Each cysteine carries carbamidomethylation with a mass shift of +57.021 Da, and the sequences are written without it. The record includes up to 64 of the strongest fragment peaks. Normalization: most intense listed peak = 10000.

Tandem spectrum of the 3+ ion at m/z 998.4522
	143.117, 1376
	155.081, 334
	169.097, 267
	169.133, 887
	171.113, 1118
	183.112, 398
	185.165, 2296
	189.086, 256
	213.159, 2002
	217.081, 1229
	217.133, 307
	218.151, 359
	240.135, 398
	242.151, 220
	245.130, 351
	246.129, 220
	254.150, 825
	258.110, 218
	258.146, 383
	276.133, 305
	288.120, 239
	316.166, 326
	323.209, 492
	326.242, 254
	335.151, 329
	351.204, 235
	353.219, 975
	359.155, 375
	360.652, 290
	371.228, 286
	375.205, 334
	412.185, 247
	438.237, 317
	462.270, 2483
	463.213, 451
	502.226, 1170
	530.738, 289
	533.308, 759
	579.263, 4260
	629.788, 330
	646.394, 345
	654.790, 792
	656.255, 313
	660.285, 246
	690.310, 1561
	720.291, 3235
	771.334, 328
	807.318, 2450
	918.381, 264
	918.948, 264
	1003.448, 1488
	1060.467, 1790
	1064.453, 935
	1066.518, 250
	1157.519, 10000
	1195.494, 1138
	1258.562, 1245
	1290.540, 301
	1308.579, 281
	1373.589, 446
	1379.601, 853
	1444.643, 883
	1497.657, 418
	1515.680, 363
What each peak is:
ion	m/z
y2	335.15
y4	463.21
y6	720.29
y6++	360.65
y7	807.32
y9	1003.45
y9++	502.23
y10	1060.47
y10++	530.74
y11	1157.52
y11++	579.26
y12	1258.56
y12++	629.79
y13	1373.59
y14	1444.64
y15	1515.68
b2	171.11
b3	258.15
b7	660.29
b10	1064.45
b11	1195.49
b12	1308.58
b13	1379.60
y15-H2O	1497.66
b3-H2O	240.14
b9-H2O	918.38
a2	143.12
internal PG	155.08
internal SE-CO	189.09
internal SE	217.08
internal AVA	242.15
internal ML	245.13
internal GPV	254.15
internal AAD	258.11
internal FQ	276.13
internal ADT	288.12
internal MLA	316.17
internal PGPV	351.20
internal AADT	359.16
internal PGPVS	438.24
Best candidate: AVSEGDTEFQMLAVAADTPGPVSPCGACR
Conf.: confident
Mods: only the fixed ones
Monoisotopic mass: 2992.3365 Da
Precursor mass error: -0.6 ppm
Share of listed intensity explained: 71%
Bonds covered: 18 of 28
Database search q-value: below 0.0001
Residues the ladder does not order: A1-V2, E4-T7, E8-Q10, P21-V22, P24-C25, G26-A27, C28-R29

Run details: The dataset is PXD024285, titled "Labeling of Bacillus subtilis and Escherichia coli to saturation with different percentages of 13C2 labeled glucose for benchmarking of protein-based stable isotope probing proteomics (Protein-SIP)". The study's record names Escherichia coli and Bacillus subtilis subsp. subtilis 6051-HGW. Benchmark for protein-based stable isotope probing: Escherichia coli and Bacillus subtilis pure cultures were grown to saturation labeling with glucose in which 0 to 10% was replaced by single-carbon labeled 13C2 glucose (eight levels, triplicate cultures). Proteomes were measured to test algorithms estimating 13C content of peptides. Sample details: strain: ATCC 6051; material: cells; medium: Bacillus minimal medium with glucose; treatment: glucose-2-13C labeling; dose: 0% 13C2 glucose (natural abundance). Digestion enzyme: trypsin. Setup: Q Exactive Plus, HCD.